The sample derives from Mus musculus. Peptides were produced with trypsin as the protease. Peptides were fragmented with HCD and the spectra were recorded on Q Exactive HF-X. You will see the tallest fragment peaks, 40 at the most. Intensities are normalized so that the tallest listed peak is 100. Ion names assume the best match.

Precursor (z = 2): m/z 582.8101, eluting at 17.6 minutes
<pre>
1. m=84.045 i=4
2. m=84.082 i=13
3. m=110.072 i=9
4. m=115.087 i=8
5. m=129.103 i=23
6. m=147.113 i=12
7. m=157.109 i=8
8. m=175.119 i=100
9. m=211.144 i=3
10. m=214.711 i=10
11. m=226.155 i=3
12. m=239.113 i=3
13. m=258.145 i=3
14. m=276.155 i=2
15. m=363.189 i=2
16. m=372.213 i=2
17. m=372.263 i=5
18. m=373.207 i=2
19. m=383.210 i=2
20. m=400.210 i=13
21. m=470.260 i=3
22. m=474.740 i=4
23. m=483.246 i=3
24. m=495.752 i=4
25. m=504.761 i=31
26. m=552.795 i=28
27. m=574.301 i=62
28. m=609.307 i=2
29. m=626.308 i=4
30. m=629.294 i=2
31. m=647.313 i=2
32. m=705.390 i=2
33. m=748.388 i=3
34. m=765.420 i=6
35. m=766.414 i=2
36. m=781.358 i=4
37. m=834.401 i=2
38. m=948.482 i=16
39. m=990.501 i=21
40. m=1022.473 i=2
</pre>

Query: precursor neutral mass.
The calculation (m/z − 1.00728) × 2 returns 1163.606 Da.

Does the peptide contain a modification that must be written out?
Modifications to report: none.

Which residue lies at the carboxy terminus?
Arginine, symbol R.

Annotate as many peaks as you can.
84.05 Imm-E-H2O; 110.07 Imm-H; 157.11 y1-H2O; 175.12 y1; 372.21 a3; 383.21 y6^2; 400.21 b3; 495.75 b8^2; 574.30 parent-NH3^2; 626.31 b5; 748.39 y6-NH3; 765.42 y6; 834.40 b7; 990.50 b8

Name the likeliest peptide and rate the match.
WGRPEAHRR (85%)

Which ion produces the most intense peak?
m/z 175.119 corresponds to y1, i.e. the last residue (R), charge 1+.

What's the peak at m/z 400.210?
What appears at m/z 400.210 is b3, namely the first 3 residues (WGR), charge 1+.